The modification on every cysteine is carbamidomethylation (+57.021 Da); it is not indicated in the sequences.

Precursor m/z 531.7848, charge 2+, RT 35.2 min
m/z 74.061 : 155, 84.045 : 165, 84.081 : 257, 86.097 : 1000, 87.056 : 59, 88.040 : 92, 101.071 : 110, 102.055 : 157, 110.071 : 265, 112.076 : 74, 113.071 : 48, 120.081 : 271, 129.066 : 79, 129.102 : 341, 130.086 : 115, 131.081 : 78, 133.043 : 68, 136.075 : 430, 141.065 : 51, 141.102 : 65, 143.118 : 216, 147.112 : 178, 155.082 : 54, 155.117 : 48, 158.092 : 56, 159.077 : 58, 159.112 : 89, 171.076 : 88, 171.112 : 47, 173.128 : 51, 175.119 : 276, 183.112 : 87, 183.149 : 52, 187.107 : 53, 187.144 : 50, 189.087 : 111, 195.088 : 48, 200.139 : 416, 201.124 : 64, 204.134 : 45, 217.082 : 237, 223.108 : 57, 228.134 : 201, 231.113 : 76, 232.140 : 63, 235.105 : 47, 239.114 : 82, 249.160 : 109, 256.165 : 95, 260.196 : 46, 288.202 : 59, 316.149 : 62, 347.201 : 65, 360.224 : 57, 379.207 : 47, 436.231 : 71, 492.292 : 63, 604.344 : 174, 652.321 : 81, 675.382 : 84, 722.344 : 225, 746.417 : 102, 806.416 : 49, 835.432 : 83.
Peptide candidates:
- TDVAAPFGGVK isolated at M+1, 0.90
- NILPYDATR, 0.05
More than one peptide fits the precursor and some of the fragments.
Modified residues: none; Formula: C48H76N12O15; Bond coverage: 6 of 10
Peak labels, assuming the first: 74.06 is a1, 84.08 is imm K-NH3, 88.04 is imm D, 120.08 is imm F, 129.10 is y1-H2O, 130.09 is y1-NH3, 147.11 is y1, 189.09 is a2, 217.08 is b2, 316.15 is b3, 360.22 is y4, 604.34 is y6, 675.38 is y7, 746.42 is y8

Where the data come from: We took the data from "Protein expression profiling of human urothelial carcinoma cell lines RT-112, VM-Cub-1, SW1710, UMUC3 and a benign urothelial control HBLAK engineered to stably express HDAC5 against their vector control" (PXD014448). The sample material stems from Homo sapiens. Conditions of this sample: strain: SW1710; material: cultured cells; genotype: HDAC5 overexpression (lentiviral); health: urothelial carcinoma; medium: DMEM GlutaMAX with 10% fetal calf serum. Proteolysis was carried out with trypsin. The peptide ions were fragmented by HCD; the mass spectrometer was Q Exactive.